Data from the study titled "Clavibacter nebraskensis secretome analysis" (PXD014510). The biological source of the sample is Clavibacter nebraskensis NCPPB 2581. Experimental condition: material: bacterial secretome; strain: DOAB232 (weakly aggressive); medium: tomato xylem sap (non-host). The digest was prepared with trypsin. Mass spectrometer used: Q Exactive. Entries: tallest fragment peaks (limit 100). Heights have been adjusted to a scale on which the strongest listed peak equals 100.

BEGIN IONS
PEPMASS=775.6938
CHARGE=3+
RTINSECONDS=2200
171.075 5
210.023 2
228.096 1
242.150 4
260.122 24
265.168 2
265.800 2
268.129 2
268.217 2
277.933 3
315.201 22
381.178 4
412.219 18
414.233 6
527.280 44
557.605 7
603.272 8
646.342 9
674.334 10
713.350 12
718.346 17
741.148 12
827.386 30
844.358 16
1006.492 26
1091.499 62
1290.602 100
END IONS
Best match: AGAETAGGQYGATVTYNADPDPAK
Confidence: 0.60
Alternatives: none
Fragment ions: y3 at 315.201, y5 at 527.280, y7 at 713.350, y8 at 827.386, y10 at 1091.499, y4-H2O at 412.219, internal-PDPA at 381.178